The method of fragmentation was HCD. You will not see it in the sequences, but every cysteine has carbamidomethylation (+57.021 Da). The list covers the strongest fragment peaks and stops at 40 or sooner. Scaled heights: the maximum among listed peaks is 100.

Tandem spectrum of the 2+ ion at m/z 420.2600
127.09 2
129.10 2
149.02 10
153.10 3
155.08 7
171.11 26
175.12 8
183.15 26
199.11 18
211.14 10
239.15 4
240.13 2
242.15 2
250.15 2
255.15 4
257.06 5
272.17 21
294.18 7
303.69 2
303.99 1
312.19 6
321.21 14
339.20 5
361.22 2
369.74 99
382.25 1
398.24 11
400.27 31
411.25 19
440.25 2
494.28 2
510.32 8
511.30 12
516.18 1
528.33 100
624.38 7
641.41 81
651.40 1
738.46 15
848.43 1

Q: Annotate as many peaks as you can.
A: 175.12 -> y(1) +R | 272.17 -> y(2) +P | 400.27 -> y(3) +K | 528.33 -> y(4) +Q | 641.41 -> y(5) +I | 321.21 -> y(5) 2+ | 738.46 -> y(6) +P | 369.74 -> y(6) 2+ | 199.11 -> b(2) +TP | 312.19 -> b(3) +I | 440.25 -> b(4) +Q | 255.15 -> y(2)-NH3 | 510.32 -> y(4)-H2O | 511.30 -> y(4)-NH3 | 624.38 -> y(5)-NH3 | 361.22 -> y(6)-NH3 2+ | 294.18 -> b(3)-H2O | 171.11 -> a(2) | 411.25 -> p-H2O 2+ | 183.15 -> int PI-CO | 211.14 -> int PI | 242.15 -> int IQ | 339.20 -> int PIQ

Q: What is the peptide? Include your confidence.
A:
1. TPIQKPR [99%]